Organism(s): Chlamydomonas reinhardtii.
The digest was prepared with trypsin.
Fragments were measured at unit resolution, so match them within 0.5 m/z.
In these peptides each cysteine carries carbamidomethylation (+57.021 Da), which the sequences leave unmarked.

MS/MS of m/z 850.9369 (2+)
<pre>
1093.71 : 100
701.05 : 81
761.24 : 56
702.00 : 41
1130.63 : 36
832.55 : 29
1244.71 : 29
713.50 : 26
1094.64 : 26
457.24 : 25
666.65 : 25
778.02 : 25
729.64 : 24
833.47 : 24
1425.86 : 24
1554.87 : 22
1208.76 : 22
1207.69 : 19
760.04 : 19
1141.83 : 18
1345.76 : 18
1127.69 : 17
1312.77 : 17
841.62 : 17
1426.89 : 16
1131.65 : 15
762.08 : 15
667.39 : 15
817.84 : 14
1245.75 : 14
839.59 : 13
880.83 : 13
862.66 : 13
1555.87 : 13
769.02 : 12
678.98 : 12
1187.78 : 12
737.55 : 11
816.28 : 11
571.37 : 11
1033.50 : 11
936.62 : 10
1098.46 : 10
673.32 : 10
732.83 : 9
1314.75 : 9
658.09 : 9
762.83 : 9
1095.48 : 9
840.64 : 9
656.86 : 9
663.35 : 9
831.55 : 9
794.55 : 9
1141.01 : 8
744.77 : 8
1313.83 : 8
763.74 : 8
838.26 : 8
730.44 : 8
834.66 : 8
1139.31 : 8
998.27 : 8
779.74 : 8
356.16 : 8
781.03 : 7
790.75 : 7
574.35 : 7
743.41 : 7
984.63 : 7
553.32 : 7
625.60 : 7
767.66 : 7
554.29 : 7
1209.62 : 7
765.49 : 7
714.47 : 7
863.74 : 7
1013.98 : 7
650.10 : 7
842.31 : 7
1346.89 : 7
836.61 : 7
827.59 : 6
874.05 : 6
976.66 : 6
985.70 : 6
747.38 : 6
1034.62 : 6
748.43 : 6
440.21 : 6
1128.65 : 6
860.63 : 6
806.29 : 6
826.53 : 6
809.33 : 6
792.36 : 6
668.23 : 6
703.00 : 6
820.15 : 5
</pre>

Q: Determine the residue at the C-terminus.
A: Glutamine, written Q.

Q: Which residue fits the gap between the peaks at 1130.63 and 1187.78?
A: Gap 57.15: glycine (G), residue mass 57.02.

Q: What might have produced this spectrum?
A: NAGLTGGPPPPPAGQLEQ, near certain

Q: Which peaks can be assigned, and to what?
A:
y11 1130.63
y13 1244.71
b5 457.24
b16 1425.86
b17 1554.87
y14 1345.76
b13 1127.69
b15 1312.77
b16 iso1 1426.89
y11 iso1 1131.65
y13 iso1 1245.75
y8 839.59
b17 iso1 1555.87
y12 1187.78
b7 571.37
y10 1033.50
y9 936.62
y8 iso1 840.64
b15 iso1 1313.83
b4 356.16
y5 574.35
b7-H2O 553.32
b9 765.49
y14 iso1 1346.89
b9-H2O 747.38
y10 iso1 1034.62
b5-NH3 440.21
b13 iso1 1128.65

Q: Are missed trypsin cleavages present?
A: The peptide contains none.

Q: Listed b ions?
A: b4, b5, b7, b9, b13, b15, b16 and b17.

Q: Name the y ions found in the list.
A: y5, y8, y9, y10, y11, y12, y13 and y14.